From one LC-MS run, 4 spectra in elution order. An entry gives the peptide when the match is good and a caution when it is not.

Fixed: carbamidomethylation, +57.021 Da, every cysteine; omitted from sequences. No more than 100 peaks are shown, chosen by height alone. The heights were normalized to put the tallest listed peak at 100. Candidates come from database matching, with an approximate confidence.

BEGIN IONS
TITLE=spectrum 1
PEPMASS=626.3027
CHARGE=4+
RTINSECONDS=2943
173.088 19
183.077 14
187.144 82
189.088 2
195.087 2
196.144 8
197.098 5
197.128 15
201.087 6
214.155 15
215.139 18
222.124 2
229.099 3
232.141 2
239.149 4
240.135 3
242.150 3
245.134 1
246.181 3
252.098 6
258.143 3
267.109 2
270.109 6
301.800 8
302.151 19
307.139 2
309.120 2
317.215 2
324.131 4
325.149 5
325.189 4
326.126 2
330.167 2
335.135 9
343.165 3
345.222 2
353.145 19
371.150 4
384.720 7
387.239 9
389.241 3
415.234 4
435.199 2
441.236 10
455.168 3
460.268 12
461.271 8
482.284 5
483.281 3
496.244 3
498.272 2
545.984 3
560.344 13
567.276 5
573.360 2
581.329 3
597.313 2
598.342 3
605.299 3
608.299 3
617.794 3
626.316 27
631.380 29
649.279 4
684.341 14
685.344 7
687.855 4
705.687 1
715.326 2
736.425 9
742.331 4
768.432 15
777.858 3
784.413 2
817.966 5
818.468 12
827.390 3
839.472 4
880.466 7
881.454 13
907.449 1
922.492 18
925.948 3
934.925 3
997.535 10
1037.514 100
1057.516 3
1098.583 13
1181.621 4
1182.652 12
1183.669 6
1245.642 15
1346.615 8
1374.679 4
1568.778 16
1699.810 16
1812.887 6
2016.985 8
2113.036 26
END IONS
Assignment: EASTPGFIMGHEFTGTAHAVGSAVK
Estimated confidence: high
Ions assigned:
246.181 → y2
317.215 → y3
560.344 → y6
631.380 → y7
768.432 → y8
384.720 → y8^2
839.472 → y9
997.535 → y11
1098.583 → y12
1245.642 → y13
1374.679 → y14
687.855 → y14^2
1568.778 → y16
1699.810 → y17
567.276 → y17^3
1812.887 → y18
2016.985 → y20
1057.516 → y21^2
201.087 → b2
922.492 → y10-H2O
183.077 → b2-H2O
270.109 → b3-H2O
371.150 → b4-H2O
173.088 → a2
240.135 → int(SAV-H2O)
258.143 → int(SAV)
302.151 → int(IMG)
324.131 → int(GHE)
326.126 → int(MGH)
415.234 → int(PGFI)
455.168 → int(MGHE)

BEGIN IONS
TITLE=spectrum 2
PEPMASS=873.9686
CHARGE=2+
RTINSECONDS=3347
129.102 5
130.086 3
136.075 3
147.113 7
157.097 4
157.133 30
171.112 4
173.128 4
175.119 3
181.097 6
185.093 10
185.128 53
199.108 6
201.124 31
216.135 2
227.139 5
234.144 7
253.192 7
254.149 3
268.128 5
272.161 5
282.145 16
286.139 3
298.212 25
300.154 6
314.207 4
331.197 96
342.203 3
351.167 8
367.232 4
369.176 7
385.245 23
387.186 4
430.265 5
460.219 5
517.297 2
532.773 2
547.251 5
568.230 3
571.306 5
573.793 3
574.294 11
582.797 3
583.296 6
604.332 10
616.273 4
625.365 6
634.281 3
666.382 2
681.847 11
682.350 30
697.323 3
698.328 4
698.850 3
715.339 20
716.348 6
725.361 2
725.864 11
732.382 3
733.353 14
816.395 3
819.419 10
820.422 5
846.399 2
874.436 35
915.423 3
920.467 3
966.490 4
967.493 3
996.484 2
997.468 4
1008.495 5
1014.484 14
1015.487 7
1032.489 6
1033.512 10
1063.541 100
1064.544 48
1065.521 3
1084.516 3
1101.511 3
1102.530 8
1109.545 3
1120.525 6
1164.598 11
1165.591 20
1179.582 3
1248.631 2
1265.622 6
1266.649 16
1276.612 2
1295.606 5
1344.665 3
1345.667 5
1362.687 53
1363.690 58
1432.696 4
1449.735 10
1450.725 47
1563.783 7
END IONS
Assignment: ALISPTTPFSQSSVPSK
Estimated confidence: very high
Ions assigned:
147.113 → y1
234.144 → y2
331.197 → y3
430.265 → y4
517.297 → y5
604.332 → y6
732.382 → y7
819.419 → y8
966.490 → y9
1063.541 → y10
1164.598 → y11
582.797 → y11^2
1362.687 → y13
681.847 → y13^2
725.361 → y14^2
185.128 → b2
298.212 → b3
385.245 → b4
129.102 → y1-H2O
130.086 → y1-NH3
216.135 → y2-H2O
573.793 → y11-H2O^2
1344.665 → y13-H2O
1345.667 → y13-NH3
1432.696 → y14-NH3
367.232 → b4-H2O
666.382 → b7-H2O
157.133 → a2
157.097 → int(SP-CO)
171.112 → int(PT-CO)
173.128 → int(IS-CO)
181.097 → int(PT-H2O)
185.093 → int(SP)
199.108 → int(PT)
201.124 → int(IS)
268.128 → int(SPT-H2O)
282.145 → int(PTT-H2O)
286.139 → int(SPT)
300.154 → int(PTT)
314.207 → int(LIS)
387.186 → int(SPTT)
460.219 → int(PFSQ)
547.251 → int(PFSQS)
634.281 → int(PFSQSS)
820.422 → y8 13C
967.493 → y9 13C
1064.544 → y10 13C
1363.690 → y13 13C

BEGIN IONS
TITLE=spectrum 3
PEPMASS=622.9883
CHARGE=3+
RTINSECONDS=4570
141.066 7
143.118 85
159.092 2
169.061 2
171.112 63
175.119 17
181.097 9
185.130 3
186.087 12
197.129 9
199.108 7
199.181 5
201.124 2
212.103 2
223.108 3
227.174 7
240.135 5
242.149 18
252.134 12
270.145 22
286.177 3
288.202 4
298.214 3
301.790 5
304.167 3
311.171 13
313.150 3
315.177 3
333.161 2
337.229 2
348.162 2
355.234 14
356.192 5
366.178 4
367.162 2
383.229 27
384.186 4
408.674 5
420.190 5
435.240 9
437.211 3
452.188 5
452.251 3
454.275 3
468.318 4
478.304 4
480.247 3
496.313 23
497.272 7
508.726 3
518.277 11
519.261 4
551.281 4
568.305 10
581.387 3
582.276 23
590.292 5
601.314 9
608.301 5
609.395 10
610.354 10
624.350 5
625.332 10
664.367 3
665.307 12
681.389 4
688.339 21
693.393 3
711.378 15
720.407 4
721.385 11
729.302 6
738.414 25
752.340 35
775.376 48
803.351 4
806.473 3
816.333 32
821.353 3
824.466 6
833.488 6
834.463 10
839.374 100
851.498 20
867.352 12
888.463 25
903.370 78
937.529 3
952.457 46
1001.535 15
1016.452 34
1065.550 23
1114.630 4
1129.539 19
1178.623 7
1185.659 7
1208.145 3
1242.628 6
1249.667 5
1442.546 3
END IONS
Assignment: GLANPTALLLSSM(+15.99)MM(+31.99)LR
Estimated confidence: low
Runners-up: GLANPTALLLSSM(+15.99)M(+31.99)MLR, very low; GLANPTALLLSSMM(+31.99)M(+15.99)LR, very low
Too few site-determining ions to place the modification firmly.
Ions assigned (best match):
175.119 → y1
288.202 → y2
582.276 → y4
729.302 → y5
816.333 → y6
408.674 → y6^2
903.370 → y7
452.188 → y7^2
1016.452 → y8
508.726 → y8^2
1129.539 → y9
1242.628 → y10
171.112 → b2
242.149 → b3
356.192 → b4
625.332 → b7
738.414 → b8
851.498 → b9
665.307 → y5-CH4SO
752.340 → y6-CH4SO
839.374 → y7-CH4SO
420.190 → y7-CH4SO^2
952.457 → y8-CH4SO
1178.623 → y10-CH4SO
1249.667 → y11-CH4SO
435.240 → b5-H2O
608.301 → b7-NH3
720.407 → b8-H2O
721.385 → b8-NH3
833.488 → b9-H2O
834.463 → b9-NH3
143.118 → a2
181.097 → int(PT-H2O)
186.087 → int(AN)
199.108 → int(PT)
199.181 → int(LL-CO)
201.124 → int(LS)
212.103 → int(NP)
227.174 → int(LL)
252.134 → int(PTA-H2O)
270.145 → int(PTA)
286.177 → int(TAL)
298.214 → int(ALL)
313.150 → int(NPT)
383.229 → int(PTAL)
384.186 → int(ANPT)
496.313 → int(PTALL)
609.395 → int(PTALLL)

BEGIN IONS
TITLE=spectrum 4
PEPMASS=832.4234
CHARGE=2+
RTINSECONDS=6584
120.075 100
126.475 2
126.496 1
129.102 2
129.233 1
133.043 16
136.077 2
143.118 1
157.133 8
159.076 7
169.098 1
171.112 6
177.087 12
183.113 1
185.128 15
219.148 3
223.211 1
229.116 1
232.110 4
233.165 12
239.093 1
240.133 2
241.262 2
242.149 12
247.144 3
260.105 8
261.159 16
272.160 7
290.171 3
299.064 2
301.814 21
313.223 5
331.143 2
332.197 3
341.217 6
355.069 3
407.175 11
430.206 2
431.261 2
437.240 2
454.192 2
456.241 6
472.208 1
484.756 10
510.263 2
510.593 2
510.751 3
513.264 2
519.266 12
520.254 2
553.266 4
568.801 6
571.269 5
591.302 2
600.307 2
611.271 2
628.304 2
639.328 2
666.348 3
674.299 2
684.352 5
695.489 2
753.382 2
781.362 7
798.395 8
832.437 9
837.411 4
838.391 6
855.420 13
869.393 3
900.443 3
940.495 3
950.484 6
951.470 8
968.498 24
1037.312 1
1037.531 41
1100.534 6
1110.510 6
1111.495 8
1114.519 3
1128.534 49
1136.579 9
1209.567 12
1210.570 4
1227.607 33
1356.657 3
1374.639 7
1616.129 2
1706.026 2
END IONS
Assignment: LGAVDDLNGLCVFLAS
Estimated confidence: very high
Ions assigned:
177.087 → y2
290.171 → y3
437.240 → y4
171.112 → b2
242.149 → b3
341.217 → b4
456.241 → b5
571.269 → b6
684.352 → b7
798.395 → b8
855.420 → b9
968.498 → b10
1128.534 → b11
1227.607 → b12
159.076 → y2-H2O
272.160 → y3-H2O
553.266 → b6-H2O
666.348 → b7-H2O
781.362 → b8-NH3
837.411 → b9-H2O
838.391 → b9-NH3
950.484 → b10-H2O
951.470 → b10-NH3
1110.510 → b11-H2O
1111.495 → b11-NH3
1209.567 → b12-H2O
1356.657 → b13-H2O
143.118 → a2
313.223 → a4
1100.534 → a11
331.143 → int(GLC)
332.197 → int(FLA)
407.175 → int(CVF)
431.261 → int(VFLA)
520.254 → int(LCVF)
133.043 → imm C(cam)
1210.570 → b12-H2O 13C

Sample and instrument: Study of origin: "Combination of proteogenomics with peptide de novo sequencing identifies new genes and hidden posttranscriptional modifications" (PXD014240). The origin of the sample is Sordaria macrospora. Sample details: strain: R19027 (wild type); genotype: wild type; genome: PRJNA391581; material: mycelium; time: 7 days; medium: BMM liquid medium; method: trypsin digestion, pH 8. The digesting enzyme was trypsin.